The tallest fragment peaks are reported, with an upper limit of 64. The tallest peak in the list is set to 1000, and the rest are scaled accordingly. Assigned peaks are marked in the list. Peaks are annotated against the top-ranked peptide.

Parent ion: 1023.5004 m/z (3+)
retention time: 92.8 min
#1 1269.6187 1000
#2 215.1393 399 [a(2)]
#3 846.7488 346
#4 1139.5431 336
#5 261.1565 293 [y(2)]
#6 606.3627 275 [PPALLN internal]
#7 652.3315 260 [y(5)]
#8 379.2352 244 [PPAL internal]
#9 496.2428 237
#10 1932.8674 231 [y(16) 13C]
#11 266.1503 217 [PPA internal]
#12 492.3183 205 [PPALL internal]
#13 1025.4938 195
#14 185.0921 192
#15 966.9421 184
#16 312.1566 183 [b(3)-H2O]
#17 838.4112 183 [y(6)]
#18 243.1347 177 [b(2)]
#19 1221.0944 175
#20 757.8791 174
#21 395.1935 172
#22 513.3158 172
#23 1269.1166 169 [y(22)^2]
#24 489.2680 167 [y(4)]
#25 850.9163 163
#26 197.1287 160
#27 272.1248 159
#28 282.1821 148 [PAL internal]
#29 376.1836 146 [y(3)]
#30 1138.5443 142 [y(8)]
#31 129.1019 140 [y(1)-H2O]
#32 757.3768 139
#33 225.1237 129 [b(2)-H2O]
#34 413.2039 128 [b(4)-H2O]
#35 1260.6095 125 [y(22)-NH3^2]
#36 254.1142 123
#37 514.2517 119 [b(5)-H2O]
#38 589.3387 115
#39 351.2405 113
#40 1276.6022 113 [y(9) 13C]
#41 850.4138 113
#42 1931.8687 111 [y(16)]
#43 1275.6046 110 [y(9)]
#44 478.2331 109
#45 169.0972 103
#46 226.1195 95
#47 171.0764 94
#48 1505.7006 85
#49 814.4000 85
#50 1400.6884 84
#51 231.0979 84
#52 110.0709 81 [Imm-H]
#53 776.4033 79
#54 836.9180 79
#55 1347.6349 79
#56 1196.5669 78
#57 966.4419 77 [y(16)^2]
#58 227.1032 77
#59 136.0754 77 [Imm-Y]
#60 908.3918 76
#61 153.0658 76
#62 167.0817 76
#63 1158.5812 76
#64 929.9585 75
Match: ELSTTPPALLNPESNSAAHNWWYLDNK, 0.90
PTMs: none
Molecular formula: C138H202N36O44
Intensity explained: 45%
Cleavages seen: 10 of 26
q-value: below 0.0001
Protein match: GYF domain-containing protein (TGME49_315700, A0A125YLC1)
Protein's organism: Toxoplasma gondii
Measured neutral mass: 3067.479 Da
Order taken from the database: E1-L2, S3-T5, P6-N11, P12-A18, N20-W21, N26-K27

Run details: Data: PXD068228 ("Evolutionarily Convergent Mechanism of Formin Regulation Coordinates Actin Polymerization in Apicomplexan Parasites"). Sample origin: Toxoplasma gondii ME49. Enzyme: trypsin. Mass spectrometer: Orbitrap Eclipse.